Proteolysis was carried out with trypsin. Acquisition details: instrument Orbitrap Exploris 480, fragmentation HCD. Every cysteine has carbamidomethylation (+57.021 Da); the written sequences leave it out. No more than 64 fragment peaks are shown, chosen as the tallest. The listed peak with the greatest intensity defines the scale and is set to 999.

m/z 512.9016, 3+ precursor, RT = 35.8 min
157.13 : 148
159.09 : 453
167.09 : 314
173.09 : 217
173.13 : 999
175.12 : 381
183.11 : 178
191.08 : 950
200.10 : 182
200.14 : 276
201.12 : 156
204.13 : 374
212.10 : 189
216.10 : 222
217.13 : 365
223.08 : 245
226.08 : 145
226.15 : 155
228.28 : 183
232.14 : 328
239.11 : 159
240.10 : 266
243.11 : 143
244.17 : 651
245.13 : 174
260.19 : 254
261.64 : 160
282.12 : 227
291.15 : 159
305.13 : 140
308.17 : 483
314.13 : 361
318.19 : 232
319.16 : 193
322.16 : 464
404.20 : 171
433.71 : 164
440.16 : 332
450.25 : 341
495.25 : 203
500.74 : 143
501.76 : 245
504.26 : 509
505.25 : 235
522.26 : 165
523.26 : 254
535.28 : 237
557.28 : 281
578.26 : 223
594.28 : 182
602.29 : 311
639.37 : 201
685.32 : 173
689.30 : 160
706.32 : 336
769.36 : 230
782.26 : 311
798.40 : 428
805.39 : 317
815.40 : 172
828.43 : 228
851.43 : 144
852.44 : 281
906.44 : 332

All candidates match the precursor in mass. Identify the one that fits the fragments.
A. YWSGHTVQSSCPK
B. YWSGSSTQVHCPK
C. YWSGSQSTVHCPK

Which one? A, YWSGHTVQSSCPK.

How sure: 0.99
Marked peaks: 159.09 imm. W, 226.15 y2-H2O, 244.17 y2, 322.16 a2, 404.20 y3, 522.26 y9++, 578.26 y5, 594.28 y11++, 689.30 y6-NH3, 706.32 y6, 805.39 y7, 906.44 y8